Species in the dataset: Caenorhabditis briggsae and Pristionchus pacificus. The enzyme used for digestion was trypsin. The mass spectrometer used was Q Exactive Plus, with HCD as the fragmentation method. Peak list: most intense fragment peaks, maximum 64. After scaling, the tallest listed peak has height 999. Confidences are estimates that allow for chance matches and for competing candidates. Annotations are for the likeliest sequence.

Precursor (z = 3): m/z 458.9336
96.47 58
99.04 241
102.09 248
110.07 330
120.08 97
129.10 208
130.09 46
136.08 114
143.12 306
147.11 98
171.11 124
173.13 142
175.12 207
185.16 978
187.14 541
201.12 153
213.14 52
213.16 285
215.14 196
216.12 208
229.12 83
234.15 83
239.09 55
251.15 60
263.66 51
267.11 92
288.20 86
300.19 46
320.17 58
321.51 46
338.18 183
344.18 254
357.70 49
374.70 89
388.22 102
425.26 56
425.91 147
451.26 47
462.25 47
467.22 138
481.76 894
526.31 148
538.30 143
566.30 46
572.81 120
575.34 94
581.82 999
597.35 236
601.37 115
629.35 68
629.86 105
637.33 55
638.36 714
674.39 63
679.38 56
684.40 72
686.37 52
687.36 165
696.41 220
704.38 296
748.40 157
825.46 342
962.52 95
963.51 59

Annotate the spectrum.
y1 +R 175.12
y2 +L 288.20
y3 +H 425.26
y3++ 213.14
y4 +T 526.31
y4++ 263.66
y5 +A 597.35
y6 +V 696.41
y7 +E 825.46
y8 +H 962.52
y8++ 481.76
y9++ +L 538.30
y10++ +S 581.82
y10+++ 388.22
y11++ +L 638.36
y11+++ 425.91
b2 +VL 213.16
b3 +S 300.19
b6 +LHE 679.38
y10-H2O++ 572.81
y11-H2O++ 629.35
a2 185.16
int. VA-CO 143.12
int. VA 171.11
int. LS-CO 173.13
int. LS 201.12
int. EV 229.12
int. LH 251.15
int. HE 267.11
int. SLH-H2O 320.17
int. SLH 338.18
int. SLHE 467.22
imm H 110.07
y11-H2O++ 13C 629.86

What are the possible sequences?
VLSLHEVATHLR (prob. 99%)